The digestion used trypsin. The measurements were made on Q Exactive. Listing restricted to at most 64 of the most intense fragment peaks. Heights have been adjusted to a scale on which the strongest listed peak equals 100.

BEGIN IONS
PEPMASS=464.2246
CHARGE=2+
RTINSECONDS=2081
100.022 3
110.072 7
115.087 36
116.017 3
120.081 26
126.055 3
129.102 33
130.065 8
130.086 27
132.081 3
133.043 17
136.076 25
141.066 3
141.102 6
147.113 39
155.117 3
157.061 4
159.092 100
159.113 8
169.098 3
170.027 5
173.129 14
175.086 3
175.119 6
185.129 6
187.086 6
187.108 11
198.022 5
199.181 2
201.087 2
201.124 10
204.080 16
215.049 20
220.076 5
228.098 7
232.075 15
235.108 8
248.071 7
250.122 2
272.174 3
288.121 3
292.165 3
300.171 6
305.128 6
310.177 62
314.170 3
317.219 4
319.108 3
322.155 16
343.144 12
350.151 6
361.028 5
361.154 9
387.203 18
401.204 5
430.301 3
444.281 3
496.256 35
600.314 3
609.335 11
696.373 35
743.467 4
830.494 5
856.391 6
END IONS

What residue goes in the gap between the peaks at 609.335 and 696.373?
The peaks are 87.038 apart, matching serine (S) with residue mass 87.032.

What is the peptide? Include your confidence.
AC[Carbamidomethyl]SLWYK
Est. probability: 99%

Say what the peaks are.
129.10 → y1-H2O
130.09 → y1-NH3
133.04 → Imm-C(cam)
136.08 → Imm-Y
147.11 → y1
159.09 → Imm-W
173.13 → internal-SL-CO
201.12 → internal-SL
204.08 → a2
220.08 → internal-C[Carbamidomethyl]S-CO
232.08 → b2
248.07 → internal-C[Carbamidomethyl]S
272.17 → internal-LW-CO
292.17 → y2-H2O
300.17 → internal-LW
310.18 → y2
319.11 → b3
322.16 → internal-WY-CO
343.14 → internal-C[Carbamidomethyl]SL-H2O
350.15 → internal-WY
361.15 → internal-C[Carbamidomethyl]SL
387.20 → internal-SLW
496.26 → y3
609.34 → y4
696.37 → y5